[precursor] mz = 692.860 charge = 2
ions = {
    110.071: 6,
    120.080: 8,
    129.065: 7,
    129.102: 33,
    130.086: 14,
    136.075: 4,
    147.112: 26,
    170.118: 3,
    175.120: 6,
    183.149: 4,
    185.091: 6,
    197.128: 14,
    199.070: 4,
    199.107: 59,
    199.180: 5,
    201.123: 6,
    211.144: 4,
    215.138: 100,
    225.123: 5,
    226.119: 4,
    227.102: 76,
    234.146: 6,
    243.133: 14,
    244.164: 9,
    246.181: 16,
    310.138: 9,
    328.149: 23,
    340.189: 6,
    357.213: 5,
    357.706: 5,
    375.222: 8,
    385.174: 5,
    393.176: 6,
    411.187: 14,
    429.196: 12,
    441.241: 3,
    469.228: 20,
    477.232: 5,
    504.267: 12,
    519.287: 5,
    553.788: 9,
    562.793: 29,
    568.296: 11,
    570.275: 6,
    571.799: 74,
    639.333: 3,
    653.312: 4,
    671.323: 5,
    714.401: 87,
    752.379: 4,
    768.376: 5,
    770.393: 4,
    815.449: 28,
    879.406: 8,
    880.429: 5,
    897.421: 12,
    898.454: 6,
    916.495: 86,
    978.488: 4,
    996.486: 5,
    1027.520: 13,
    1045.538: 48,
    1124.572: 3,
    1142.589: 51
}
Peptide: EIPETTPIEEVK (confident, 99%)
Chemical formula: C61H101N13O23
Calculated mass: 1383.7133 Da
Protein match: La-related protein 4 (LARP4, Q71RC2)
Residues: 205-216
Neutral mass: 1383.705 Da
Assigned peaks:
- 129.102: y1-H2O
- 130.086: y1-NH3
- 147.112: y1
- 183.149: internal IP-CO
- 199.107: internal TP
- 211.144: internal IP
- 215.138: a2
- 225.123: b2-H2O
- 227.102: internal PE
- 243.133: b2
- 246.181: y2
- 310.138: internal PET-H2O
- 328.149: internal PET
- 340.189: b3
- 357.213: y3-H2O
- 357.706: y6²⁺
- 375.222: y3
- 429.196: internal PETT
- 469.228: b4
- 504.267: y4
- 562.793: y10-H2O²⁺
- 568.296: internal PIEEV
- 570.275: b5
- 571.799: y10²⁺
- 639.333: internal PETTPI
- 653.312: b6-H2O
- 671.323: b6
- 714.401: y6
- 768.376: b7
- 815.449: y7
- 916.495: y8
- 1027.520: y9-H2O
- 1045.538: y9
- 1124.572: y10-H2O
- 1142.589: y10

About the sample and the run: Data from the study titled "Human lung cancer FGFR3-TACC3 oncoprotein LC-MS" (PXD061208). Species of origin: Homo sapiens. Sample conditions: strain: A549; material: cell lysate immunoprecipitate; genotype: FGFR3 overexpression; extract: anti-FLAG immunoprecipitation. Enzyme: trypsin. Tandem mass spectra were obtained on Orbitrap Exploris 480 by means of HCD fragmentation.